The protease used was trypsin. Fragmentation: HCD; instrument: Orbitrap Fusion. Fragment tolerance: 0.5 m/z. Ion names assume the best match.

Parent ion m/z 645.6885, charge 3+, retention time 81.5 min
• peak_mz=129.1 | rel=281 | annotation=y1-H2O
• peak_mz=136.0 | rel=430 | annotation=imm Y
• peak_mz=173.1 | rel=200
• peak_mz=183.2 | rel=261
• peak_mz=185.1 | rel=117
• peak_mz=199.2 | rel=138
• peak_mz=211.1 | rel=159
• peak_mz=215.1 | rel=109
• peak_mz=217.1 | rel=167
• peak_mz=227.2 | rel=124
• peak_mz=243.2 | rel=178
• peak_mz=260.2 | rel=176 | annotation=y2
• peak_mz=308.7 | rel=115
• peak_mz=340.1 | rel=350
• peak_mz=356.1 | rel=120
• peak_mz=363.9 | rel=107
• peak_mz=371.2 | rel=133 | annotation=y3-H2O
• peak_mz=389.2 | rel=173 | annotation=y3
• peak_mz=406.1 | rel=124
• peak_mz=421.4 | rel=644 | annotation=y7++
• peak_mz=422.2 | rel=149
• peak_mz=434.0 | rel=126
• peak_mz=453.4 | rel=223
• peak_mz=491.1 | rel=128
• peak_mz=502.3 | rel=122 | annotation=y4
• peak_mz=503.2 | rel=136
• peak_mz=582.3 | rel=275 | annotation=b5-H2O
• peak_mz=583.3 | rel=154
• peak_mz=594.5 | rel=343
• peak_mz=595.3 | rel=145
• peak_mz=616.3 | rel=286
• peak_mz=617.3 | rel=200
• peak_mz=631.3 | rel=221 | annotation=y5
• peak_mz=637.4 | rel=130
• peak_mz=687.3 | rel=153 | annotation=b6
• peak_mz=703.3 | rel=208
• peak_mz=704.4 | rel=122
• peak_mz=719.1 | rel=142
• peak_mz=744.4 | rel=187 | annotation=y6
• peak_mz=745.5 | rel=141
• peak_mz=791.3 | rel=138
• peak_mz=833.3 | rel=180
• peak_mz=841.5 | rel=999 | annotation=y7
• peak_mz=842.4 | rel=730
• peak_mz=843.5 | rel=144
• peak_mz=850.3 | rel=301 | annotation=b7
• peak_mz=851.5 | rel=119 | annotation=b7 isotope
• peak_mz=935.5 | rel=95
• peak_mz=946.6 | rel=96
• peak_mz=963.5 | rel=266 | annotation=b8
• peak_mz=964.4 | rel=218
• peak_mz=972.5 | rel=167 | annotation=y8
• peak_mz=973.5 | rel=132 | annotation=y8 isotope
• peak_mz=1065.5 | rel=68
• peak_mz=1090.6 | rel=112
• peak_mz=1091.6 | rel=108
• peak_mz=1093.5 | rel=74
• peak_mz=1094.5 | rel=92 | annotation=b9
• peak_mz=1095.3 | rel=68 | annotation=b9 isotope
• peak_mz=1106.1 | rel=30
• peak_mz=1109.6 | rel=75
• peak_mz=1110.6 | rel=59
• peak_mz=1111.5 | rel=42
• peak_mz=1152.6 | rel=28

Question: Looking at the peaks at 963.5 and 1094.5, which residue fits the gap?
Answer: The step is 131.0; methionine (M) has residue mass 131.0 and matches it.

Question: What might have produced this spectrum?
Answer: TKELQSYLMPLEIELK
Assignment confidence: confident